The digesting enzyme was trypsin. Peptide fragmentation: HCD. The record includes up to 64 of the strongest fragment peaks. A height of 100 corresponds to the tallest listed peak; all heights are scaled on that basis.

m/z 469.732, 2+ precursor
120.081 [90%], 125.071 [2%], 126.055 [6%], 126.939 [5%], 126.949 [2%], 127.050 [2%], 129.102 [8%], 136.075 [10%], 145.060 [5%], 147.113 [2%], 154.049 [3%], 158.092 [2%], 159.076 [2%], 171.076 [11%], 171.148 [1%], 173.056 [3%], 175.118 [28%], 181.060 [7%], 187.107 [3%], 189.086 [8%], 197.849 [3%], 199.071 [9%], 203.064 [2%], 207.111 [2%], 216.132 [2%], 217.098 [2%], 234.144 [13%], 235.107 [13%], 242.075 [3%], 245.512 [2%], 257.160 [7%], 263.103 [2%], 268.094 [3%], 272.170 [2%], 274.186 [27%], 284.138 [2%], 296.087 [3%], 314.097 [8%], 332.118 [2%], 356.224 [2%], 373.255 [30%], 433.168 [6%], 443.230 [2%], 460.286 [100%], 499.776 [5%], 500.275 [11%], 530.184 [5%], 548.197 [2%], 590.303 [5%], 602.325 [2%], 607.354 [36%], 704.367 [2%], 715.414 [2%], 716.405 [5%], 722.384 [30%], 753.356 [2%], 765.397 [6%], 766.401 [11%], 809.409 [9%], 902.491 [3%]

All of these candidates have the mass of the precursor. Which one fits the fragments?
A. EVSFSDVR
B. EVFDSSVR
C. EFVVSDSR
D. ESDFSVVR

D
A count of matched b and y ions gives 3 for A, 3 for B, 2 for C and 7 for D.

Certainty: 0.99
Assignments: 460.29 [y4]; 120.08 [imm. F]; 607.35 [y5]; 373.26 [y3]; 722.38 [y6]; 175.12 [y1]; 274.19 [y2]; 235.11 [int(FS)]; 809.41 [y7]; 199.07 [b2-H2O]; 314.10 [b3-H2O]; 189.09 [a2]; 257.16 [y2-NH3]; 187.11 [int(SV)]; 217.10 [int(FS-H2O)]; 704.37 [y6-H2O]; 263.10 [int(DF)]; 203.06 [int(SD)]; 548.20 [b5-H2O]; 158.09 [y1-NH3]; 356.22 [y3-NH3]; 207.11 [int(FS-CO)]